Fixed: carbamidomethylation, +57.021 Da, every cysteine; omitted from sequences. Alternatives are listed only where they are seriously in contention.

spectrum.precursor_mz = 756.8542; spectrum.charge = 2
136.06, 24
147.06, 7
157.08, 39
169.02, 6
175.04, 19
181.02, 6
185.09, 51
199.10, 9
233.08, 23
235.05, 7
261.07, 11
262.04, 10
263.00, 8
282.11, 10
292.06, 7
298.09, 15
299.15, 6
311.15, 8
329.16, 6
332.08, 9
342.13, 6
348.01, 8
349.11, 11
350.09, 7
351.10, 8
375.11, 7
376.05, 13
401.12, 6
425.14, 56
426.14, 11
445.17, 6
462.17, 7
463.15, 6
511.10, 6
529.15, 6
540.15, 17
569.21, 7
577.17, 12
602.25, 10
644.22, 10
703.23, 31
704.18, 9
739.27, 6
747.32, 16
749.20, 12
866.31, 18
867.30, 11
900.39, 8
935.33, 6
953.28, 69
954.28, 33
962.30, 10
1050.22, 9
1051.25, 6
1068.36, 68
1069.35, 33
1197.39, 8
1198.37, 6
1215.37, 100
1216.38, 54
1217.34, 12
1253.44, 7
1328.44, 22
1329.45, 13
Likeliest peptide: ALIFDSYYDSYR (99%)
Modifications: none
Theoretical neutral mass: 1511.6933 Da
Precursor mass error: +0.4 ppm
Explained intensity: 67%
Bonds covered: 9 of 11
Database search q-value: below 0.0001
Organism: Trichodesmium erythraeum
Peak identities:
136.06, 24 = imm. Y
147.06, 7 = none
157.08, 39 = a2
169.02, 6 = none
175.04, 19 = y1
181.02, 6 = none
185.09, 51 = b2
199.10, 9 = none
233.08, 23 = none
235.05, 7 = none
261.07, 11 = none
262.04, 10 = none
263.00, 8 = none
282.11, 10 = none
292.06, 7 = none
298.09, 15 = b3
299.15, 6 = none
311.15, 8 = none
329.16, 6 = none
332.08, 9 = none
342.13, 6 = none
348.01, 8 = none
349.11, 11 = none
350.09, 7 = none
351.10, 8 = none
375.11, 7 = none
376.05, 13 = none
401.12, 6 = none
425.14, 56 = y3
426.14, 11 = y3 isotope
445.17, 6 = b4
462.17, 7 = none
463.15, 6 = none
511.10, 6 = none
529.15, 6 = none
540.15, 17 = y4
569.21, 7 = none
577.17, 12 = none
602.25, 10 = none
644.22, 10 = none
703.23, 31 = y5
704.18, 9 = y5 isotope
739.27, 6 = none
747.32, 16 = none
749.20, 12 = none
866.31, 18 = y6
867.30, 11 = y6 isotope
900.39, 8 = none
935.33, 6 = y7-H2O
953.28, 69 = y7
954.28, 33 = y7 isotope
962.30, 10 = none
1050.22, 9 = none
1051.25, 6 = none
1068.36, 68 = y8
1069.35, 33 = y8 isotope
1197.39, 8 = y9-H2O
1198.37, 6 = none
1215.37, 100 = y9
1216.38, 54 = y9 isotope
1217.34, 12 = none
1253.44, 7 = none
1328.44, 22 = y10
1329.45, 13 = y10 isotope

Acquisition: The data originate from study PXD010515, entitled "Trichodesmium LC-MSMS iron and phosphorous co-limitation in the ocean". Sample from Trichodesmium erythraeum IMS101. Trichodesmium erythraeum IMS101 was grown under replete, iron-limited, phosphorus-limited and Fe/P co-limited conditions. Cell lines had been selected under 380 or 750 ppm CO2 for about 7 years. The study compares label-free proteomes across nutrient and CO2 treatments with three biological replicates each. The sample: strain: IMS101. Protease: trypsin. Which instrument? Orbitrap Fusion. Low-resolution MS/MS; allow 0.5 m/z on fragment masses.